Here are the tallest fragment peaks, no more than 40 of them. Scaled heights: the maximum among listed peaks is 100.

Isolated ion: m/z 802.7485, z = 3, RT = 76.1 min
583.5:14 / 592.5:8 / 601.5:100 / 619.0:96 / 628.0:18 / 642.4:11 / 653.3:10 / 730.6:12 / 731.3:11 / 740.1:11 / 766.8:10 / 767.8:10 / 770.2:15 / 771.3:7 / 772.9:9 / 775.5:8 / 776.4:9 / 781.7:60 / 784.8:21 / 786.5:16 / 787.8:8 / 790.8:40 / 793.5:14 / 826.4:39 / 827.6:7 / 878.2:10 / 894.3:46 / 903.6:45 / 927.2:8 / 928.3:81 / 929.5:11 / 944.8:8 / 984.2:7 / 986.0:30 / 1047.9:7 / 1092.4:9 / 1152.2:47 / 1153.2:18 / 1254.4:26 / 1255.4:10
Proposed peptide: (tmt)-GAAAAATGQPGTAPAGTPGAPPLAGM(ox) (85%); or something unlisted (15%)
Mods: a TMT 6/10/11-plex tag on the N-terminus and oxidation on M26
Calculated mass: 2405.2212 Da
Error: +1.0 ppm
Bond coverage: 9 of 25
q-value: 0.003
Observed mass: 2405.224 Da
Termini: one end was not made by the enzyme
Stretches of unproven order: G1-A6, T7-Q9, P10-T12, P14-A15, P18-A20, P21-A24, G25-M26
Fragment matches: 601.5 = y6, 826.4 = y9 +PGA, 927.2 = y10 +T, 984.2 = y11 +G, 1152.2 = y13 +PA, 642.4 = b6, 928.3 = b9 +TGQ, 592.5 = b12^2+ +PGT, 1254.4 = b13 +A, 628.0 = b13^2+, 790.8 = b17^2+, 903.6 = b20^2+ +PGA, 1092.4 = b24^2+, 619.0 = b13-H2O^2+, 781.7 = b17-H2O^2+, 894.3 = b20-H2O^2+, 1047.9 = b23-H2O^2+, 929.5 = b9 13C, 1153.2 = y13 13C, 1255.4 = b13 13C

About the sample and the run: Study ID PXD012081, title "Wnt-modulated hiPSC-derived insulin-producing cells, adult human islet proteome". Biological source: Homo sapiens. Conditions of this sample: run type: fraction series; material: hiPSC-derived pancreatic endocrine cells and adult pancreatic islets (mixed in TMT pool); extract: basic pH reversed-phase peptide fraction. Enzyme used for proteolysis: trypsin. The fragmentation method was CID, and the measurements were made on Orbitrap Fusion. MS2 resolution: low (0.5 m/z tolerance).